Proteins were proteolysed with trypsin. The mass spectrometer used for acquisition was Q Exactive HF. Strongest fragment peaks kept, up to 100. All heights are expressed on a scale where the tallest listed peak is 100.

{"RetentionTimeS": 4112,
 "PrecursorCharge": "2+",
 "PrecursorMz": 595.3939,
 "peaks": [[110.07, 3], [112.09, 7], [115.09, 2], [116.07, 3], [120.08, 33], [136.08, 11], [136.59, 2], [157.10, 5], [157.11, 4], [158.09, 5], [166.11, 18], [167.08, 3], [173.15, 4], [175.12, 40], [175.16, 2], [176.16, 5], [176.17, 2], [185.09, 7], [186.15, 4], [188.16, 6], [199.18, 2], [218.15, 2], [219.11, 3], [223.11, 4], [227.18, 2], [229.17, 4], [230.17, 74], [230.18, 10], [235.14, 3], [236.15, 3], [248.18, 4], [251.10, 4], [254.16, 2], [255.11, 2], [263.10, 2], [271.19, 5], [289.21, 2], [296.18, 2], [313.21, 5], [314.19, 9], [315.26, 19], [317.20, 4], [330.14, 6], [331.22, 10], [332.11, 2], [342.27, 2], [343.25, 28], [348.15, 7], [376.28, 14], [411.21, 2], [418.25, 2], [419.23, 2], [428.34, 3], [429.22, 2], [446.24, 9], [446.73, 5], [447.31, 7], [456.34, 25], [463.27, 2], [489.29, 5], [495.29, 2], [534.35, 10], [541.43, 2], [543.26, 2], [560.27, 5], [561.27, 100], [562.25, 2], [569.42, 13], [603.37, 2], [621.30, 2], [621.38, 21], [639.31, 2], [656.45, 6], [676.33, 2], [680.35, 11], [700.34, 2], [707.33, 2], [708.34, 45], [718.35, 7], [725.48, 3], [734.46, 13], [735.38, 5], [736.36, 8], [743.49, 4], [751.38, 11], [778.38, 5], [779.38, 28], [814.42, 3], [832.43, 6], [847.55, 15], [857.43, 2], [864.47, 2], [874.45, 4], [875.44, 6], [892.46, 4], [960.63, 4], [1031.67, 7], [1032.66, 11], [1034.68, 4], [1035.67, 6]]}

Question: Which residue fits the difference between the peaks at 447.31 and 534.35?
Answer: They sit 87.04 apart, and that matches serine (S) (residue mass 87.03).

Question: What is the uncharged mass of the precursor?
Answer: Mass (neutral) 1188.773 Da, computed as (m/z − 1.00728) × 2.

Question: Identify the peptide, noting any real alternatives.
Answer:
1. (+229.16)-ILLSSAK(+229.16) 99%

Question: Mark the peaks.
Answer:
* 376.28 = y1
* 447.31 = y2
* 534.35 = y3
* 621.38 = y4
* 734.46 = y5
* 847.55 = y6
* 343.25 = b1
* 456.34 = b2
* 569.42 = b3
* 656.45 = b4
* 743.49 = b5
* 603.37 = y4-H2O
* 725.48 = b5-H2O
* 315.26 = a1
* 428.34 = a2
* 541.43 = a3
* 230.17 = cleaved tag
Probably co-isolated: (+229.16)-SEDFALPSYVDRR, 3+, precursor 595.31. Ions: y1 175.12, y2 331.22, b2 446.24, b3 561.27, b4 708.34, b5 779.38, b6 892.46